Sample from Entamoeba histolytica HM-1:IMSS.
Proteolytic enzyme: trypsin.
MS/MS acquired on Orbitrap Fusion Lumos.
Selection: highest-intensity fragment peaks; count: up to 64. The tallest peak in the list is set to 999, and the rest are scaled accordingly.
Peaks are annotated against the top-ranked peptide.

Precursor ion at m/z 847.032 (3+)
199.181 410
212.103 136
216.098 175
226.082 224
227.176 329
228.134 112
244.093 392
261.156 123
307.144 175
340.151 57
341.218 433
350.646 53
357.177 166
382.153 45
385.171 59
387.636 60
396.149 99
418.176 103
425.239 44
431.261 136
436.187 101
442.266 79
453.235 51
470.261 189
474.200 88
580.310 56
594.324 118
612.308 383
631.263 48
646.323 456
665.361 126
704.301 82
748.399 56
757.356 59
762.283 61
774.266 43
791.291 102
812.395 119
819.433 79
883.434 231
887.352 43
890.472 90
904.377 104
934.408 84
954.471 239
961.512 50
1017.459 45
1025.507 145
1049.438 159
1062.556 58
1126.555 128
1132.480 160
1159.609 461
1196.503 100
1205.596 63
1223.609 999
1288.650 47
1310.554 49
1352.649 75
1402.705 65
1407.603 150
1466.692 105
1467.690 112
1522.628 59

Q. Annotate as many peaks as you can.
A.
  307.14 y2
  385.17 b3-H2O
  387.64 b6-NH3^2
  396.15 b6^2
  418.18 y3-H2O
  436.19 y3
  474.20 internal DPNF
  631.26 b5
  646.32 y5
  704.30 y11^2
  757.36 y6-NH3
  762.28 internal PNFDC(+57.02)Q
  774.27 b6-NH3
  791.29 b6
  887.35 b7-NH3
  904.38 b7
  934.41 y7
  1017.46 b8
  1049.44 y8
  1132.48 b9
  1196.50 y9
  1310.55 y10
  1407.60 y11
  1522.63 y12

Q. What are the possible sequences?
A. C(+57.02)KNNNC(+57.02)IIDPNFDC(+57.02)QPIEC(+57.02)K
Match confidence: 99%
Close rivals: nothing close
Probable second peptide in the scan: ILNEPTAAAM(+15.99)AYGLNK/2 at m/z 846.93, with b2 227.18, y2 261.16, b3 341.22, y4 431.26, b4 470.26, y5 594.32, y6 665.36, y7 812.40, y8 883.43, y9 954.47, y10 1025.51, y11 1126.56, y12 1223.61, y13 1352.65, y14 1466.69